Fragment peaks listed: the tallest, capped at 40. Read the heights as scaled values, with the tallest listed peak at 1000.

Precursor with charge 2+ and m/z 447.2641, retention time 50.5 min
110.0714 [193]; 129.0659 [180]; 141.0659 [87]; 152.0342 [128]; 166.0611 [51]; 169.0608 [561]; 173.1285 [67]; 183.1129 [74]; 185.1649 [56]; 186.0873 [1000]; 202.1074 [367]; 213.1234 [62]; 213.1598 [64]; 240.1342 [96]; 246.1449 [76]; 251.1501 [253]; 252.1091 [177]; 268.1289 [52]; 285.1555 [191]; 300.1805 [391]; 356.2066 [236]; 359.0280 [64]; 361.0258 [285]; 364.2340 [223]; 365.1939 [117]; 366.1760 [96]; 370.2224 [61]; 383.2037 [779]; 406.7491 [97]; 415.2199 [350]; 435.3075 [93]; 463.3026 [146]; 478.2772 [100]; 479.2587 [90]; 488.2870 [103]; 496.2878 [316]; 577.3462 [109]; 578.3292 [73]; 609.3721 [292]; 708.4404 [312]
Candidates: {"GQVIIHNI": "99%"}
Elemental formula: C40H68N12O11; Theoretical neutral mass: 892.5131 Da; Share of listed intensity explained: 64%; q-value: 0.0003; Source protein: WD repeat-containing protein 36 (WDR36, Q8NI36); Species: Homo sapiens
Peak assignments: imm(H) 110.07, b2-NH3 169.06, internal-VI-CO 185.16, b2 186.09, internal-VI 213.16, y4-NH3²⁺ 240.13, y2 246.14, internal-IH 251.15, internal-HN 252.11, b3-NH3 268.13, b3 285.16, internal-IIH 364.23, y3-H2O 365.19, y3-NH3 366.18, y3 383.20, internal-VIIH 463.30, y4-H2O 478.28, y4-NH3 479.26, y4 496.29, y5 609.37, y6 708.44

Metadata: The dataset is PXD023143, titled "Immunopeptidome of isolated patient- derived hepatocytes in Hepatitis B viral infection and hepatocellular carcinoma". Derived from Homo sapiens. Recorded for this sample: extract: HLA-I bound peptides (immunoprecipitation). No digest: the peptides were measured without adding a protease. Acquired on Orbitrap Fusion Lumos with HCD.